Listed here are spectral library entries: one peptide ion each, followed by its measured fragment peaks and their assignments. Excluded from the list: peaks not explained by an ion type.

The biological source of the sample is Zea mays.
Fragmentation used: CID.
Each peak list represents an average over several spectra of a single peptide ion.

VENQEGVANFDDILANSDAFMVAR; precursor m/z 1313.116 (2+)
246.149 = 28% (y_2)
345.218 = 37% (y_3)
476.255 = 63% (y_4)
600.248 = 51% (b_5)
623.321 = 46% (y_5)
657.281 = 40% (b_6)
694.360 = 29% (y_6)
738.327 = 38% (b_7-H2O)
739.315 = 26% (b_7-NH3)
756.339 = 100% (b_7)
809.394 = 44% (y_7)
827.375 = 77% (b_8)
896.416 = 56% (y_8)
941.422 = 38% (b_9)
1010.460 = 62% (y_9)
1081.500 = 70% (y_10)
1088.479 = 31% (b_10)
1194.571 = 41% (y_11)
1199.045 = 19% (y_22++)
1199.541 = 35% (y_22++ isotope)
1304.084 = 36% (precursor-H2O++)
1304.591 = 87% (precursor-NH3++)
Certainty: 99%